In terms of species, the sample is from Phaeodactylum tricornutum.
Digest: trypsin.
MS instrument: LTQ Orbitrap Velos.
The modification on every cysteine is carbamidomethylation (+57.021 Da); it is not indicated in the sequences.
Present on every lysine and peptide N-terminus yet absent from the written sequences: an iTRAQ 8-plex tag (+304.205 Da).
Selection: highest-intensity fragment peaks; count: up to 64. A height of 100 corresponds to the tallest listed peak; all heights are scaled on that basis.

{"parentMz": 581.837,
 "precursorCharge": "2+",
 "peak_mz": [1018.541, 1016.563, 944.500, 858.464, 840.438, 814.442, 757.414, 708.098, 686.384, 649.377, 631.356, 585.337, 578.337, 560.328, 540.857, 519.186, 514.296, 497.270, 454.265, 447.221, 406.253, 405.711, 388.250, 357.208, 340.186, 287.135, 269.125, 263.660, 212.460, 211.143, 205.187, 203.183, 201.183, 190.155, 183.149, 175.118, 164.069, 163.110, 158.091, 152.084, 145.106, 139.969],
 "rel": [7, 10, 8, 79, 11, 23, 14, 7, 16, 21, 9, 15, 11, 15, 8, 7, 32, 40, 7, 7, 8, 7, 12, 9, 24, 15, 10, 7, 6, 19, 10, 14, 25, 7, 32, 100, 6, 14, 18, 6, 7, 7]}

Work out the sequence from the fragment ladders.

The neutral mass of the precursor (m/z 581.837, 2+) is 1161.659 Da.

y ions: C-terminus first, starting mass water plus a proton (19.018):
y1 175.118: +156.100 = R
y 514.296: +339.178 = an unassigned stretch
y 585.337: +71.041 = A
y 686.384: +101.047 = T
y 757.414: +71.030 = A
From the final y ion to the whole peptide (MH+): 405.25 = T with the terminal +304.21

From the N-terminus, the b series, with one proton (1.007) as its origin:
b1 406.253: +405.246 = T with the terminal +304.21
b3 578.337: +172.084 = tentatively A + T, order unknown
b4 649.377: +71.040 = A

Sequence with mass gaps: TATA[gap 339.178]R.

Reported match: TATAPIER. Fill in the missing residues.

339.178: PIE, 339.179 by calculation
Total: 1161.666 Da calculated, 1161.659 Da from the precursor.

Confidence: very strong
What each peak is: 158.091 -> y1-17, 175.118 -> y1, 183.149 -> int(PI-28), 211.143 -> int(PI), 287.135 -> y2-17, 340.186 -> int(PIE), 406.253 -> b1, 497.270 -> y4-17, 514.296 -> y4, 560.328 -> b3-18, 578.337 -> b3, 585.337 -> y5, 631.356 -> b4-18, 649.377 -> b4, 686.384 -> y6, 757.414 -> y7